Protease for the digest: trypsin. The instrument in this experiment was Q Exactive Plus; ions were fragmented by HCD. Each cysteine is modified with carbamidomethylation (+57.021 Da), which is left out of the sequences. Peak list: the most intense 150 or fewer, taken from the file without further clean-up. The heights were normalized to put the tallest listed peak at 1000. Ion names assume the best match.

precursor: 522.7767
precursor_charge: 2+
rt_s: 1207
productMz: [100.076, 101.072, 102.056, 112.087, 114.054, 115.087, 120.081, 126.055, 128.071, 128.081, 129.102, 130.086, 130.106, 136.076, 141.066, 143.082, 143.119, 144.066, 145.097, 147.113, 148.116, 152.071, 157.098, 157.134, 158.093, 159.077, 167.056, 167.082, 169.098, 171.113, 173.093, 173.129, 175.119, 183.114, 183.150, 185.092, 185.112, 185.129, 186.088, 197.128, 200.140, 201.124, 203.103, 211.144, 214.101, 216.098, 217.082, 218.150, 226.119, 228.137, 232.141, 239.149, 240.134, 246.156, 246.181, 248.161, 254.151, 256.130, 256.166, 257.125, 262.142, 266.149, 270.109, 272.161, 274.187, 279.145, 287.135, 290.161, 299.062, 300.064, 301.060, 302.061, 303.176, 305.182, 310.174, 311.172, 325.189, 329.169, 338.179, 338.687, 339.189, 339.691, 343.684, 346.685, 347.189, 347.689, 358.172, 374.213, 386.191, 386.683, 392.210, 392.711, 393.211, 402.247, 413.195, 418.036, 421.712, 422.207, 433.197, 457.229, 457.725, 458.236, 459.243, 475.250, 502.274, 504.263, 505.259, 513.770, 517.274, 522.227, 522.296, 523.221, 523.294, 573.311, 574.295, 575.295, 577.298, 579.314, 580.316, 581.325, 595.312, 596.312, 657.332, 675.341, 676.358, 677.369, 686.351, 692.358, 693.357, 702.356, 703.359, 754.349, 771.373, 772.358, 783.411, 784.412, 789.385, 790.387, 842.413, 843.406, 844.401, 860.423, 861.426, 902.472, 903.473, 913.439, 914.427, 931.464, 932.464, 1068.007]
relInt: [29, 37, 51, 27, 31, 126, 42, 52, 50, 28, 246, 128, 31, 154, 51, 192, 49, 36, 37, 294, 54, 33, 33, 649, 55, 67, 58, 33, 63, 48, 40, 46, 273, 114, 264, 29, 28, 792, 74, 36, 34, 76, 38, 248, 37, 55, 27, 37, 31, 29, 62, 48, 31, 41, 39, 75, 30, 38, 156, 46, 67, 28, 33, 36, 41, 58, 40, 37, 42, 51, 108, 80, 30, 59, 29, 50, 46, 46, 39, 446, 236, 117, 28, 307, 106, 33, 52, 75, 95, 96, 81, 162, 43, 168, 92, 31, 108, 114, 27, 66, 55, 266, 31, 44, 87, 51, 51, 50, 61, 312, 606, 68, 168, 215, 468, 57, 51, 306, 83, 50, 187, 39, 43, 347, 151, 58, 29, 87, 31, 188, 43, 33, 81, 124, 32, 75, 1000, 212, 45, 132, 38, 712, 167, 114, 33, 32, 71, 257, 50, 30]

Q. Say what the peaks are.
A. y1 = 175.119, y2 = 274.187, y3 = 402.247, y4 = 517.274, y5 = 574.295, y6 = 675.341, y6++ = 338.179, y7 = 789.385, y8 = 860.423, y9 = 931.464, b2 = 185.129, b3 = 256.166, y1-NH3 = 158.093, y6-H2O = 657.332, y6-H2O++ = 329.169, y7-NH3 = 772.358, y7-H2O++ = 386.191, y7-NH3++ = 386.683, y8-H2O = 842.413, y8-H2O++ = 421.712, y8-NH3++ = 422.207, y9-NH3 = 914.427, y9-H2O++ = 457.229, y9-NH3++ = 457.725, a2 = 157.134, prec-H2O++ = 513.770, internal AA-CO = 115.087, internal TG-H2O = 141.066, internal AA = 143.082, internal TG = 159.077, internal AN = 186.088, internal QV-CO = 200.140, internal NT = 216.098, internal QV = 228.137, internal AAN = 257.125, internal ANT = 287.135, internal AANT = 358.172, imm(Q) = 101.072, imm(R-NH3) = 112.087, y5 M+1 = 575.295, y7 M+1 = 790.387, y8 M+1 = 861.426, y9 M+1 = 932.464

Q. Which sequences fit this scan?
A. LAANTGDQVR
Confidence: 99%
Runners-up: nothing close

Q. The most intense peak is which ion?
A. The peak at m/z 789.385 is assigned to y7, which represents the last 7 residues (NTGDQVR), charge 1+.

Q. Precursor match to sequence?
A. The theoretical value, m/z 522.7753, yields a relative error of +2.8 ppm.

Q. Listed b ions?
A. b2 and b3.